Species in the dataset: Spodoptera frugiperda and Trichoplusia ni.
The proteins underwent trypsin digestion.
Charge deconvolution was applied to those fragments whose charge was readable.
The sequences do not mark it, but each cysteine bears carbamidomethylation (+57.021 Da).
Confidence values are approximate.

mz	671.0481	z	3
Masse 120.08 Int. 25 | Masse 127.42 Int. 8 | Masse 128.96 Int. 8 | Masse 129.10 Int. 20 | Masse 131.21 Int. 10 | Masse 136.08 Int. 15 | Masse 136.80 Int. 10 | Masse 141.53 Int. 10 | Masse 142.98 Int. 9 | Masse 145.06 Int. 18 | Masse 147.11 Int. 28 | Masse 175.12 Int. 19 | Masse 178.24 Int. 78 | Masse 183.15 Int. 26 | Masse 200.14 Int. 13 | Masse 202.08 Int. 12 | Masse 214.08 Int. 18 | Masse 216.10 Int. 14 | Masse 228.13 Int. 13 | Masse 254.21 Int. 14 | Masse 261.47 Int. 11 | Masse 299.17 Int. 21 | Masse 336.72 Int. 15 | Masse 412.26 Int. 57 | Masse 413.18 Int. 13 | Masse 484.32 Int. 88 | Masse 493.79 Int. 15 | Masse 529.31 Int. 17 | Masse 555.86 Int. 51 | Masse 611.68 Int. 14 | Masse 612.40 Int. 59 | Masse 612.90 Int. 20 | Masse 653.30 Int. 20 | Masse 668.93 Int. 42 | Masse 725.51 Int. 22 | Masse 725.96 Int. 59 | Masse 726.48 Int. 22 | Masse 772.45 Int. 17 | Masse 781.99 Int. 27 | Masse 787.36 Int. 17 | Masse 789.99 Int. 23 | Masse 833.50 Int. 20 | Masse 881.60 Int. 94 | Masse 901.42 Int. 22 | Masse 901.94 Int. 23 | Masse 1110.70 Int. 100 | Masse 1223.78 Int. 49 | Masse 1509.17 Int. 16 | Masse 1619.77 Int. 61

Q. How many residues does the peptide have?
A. The peptide has 19 residues.

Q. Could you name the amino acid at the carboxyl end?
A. The residue is arginine (R).

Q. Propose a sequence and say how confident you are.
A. SGSNSQNIITQGVLKPVLR - 0.99

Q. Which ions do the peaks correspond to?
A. 1110.70 y10 | 881.60 y8 | 484.32 y4 | 725.96 y13^2 | 612.40 y11^2 | 555.86 y10^2 | 1223.78 y11 | 668.93 y12^2 | 789.99 y14^2 | 725.51 y6 | 833.50 y15^2 | 175.12 y1 | 145.06 b2 | 214.08 b3-18 | 216.10 internal SQ | 200.14 internal NI-28 | 228.13 internal NI | 202.08 internal SN